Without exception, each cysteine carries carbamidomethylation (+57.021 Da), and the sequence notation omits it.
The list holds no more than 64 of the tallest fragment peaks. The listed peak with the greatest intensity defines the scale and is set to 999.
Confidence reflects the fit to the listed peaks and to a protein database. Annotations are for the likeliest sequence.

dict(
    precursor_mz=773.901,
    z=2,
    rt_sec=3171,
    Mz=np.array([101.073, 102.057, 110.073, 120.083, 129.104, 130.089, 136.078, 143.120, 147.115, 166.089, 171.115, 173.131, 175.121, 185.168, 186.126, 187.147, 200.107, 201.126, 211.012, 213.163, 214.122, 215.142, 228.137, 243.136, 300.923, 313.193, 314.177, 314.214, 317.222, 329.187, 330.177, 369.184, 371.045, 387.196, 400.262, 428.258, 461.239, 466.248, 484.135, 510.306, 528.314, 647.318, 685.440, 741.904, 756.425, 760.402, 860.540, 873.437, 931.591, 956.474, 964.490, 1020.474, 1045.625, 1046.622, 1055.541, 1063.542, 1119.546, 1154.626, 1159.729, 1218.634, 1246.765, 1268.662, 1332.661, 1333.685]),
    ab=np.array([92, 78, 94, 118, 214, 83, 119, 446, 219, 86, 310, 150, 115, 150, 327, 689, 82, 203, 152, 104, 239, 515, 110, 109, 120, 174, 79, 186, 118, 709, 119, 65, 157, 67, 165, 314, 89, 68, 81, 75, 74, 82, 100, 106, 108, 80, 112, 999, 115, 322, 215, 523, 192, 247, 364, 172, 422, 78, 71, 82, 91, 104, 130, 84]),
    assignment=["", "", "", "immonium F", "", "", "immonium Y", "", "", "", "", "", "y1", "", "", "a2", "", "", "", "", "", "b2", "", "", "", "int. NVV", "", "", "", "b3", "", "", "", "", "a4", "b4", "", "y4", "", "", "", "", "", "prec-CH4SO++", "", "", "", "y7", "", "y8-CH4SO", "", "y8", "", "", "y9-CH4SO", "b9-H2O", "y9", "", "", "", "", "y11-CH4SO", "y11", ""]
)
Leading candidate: TINVVM[Oxidation]PYFGYAR - 99%
Modified residues: oxidation on M6
Elemental formula: C72H107N17O19S
Bonds covered: 7 of 12
Observed mass: 1545.787 Da
Stretches of unproven order: T1-I2, P7-F9, G10-A12

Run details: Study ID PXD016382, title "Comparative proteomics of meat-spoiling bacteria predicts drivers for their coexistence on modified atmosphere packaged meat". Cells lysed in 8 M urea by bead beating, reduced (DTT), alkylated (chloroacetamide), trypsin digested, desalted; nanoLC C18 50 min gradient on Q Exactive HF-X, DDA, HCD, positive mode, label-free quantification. Conditions of this sample: material: bacterial cells; medium: meat simulation medium; time: exponential growth phase. Protease used: trypsin. Instrument = Q Exactive HF-X; fragmentation = HCD.